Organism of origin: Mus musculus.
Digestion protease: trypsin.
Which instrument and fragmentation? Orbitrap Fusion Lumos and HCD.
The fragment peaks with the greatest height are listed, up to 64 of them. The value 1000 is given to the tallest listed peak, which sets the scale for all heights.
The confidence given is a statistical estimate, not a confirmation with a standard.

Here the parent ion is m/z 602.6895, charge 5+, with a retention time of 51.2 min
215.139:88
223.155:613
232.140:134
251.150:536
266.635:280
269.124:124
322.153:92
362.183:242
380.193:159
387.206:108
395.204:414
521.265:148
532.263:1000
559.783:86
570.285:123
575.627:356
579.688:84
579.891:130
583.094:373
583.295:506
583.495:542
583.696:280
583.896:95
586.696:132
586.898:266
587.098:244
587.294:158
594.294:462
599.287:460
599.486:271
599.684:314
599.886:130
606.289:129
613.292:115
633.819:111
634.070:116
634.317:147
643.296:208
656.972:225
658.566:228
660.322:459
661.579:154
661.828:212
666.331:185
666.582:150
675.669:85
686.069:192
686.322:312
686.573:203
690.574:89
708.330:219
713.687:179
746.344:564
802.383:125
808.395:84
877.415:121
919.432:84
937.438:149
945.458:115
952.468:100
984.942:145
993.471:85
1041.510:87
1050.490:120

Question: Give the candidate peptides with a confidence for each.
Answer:
1. HIEPELAGRDS(ph)PVRAEMPGNLQHYGR - confident, 99%

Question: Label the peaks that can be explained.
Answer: y4 = 532.26, a2 = 223.16, b20+++ = 746.34, prec-H3PO4^5 2nd isotope = 583.50, b2 = 251.15, prec-H3PO4^5 isotope = 583.30, b11-H3PO4++ = 594.29, prec-NH3^5 = 599.29, y5 = 660.32, y3 = 395.20, prec-H3PO4^5 = 583.09, y15+++ = 575.63, prec-NH3^5 2nd isotope = 599.68, prec-H3PO4^5 3rd isotope = 583.70, y4++ = 266.64, prec-NH3^5 isotope = 599.49, b3-H2O = 362.18, b17+++ = 656.97, b19+++ = 708.33, y5-NH3 = 643.30, b3 = 380.19, y16-H2O++ = 937.44, y9++ = 521.27, y2 = 232.14, prec-NH3^5 3rd isotope = 599.89, b5 = 606.29, int. PGN = 269.12, y23+++ = 877.42, b16+++ = 613.29, y6++ = 387.21, y5-NH3++ = 322.15, b10++ = 559.78, b16++ = 919.43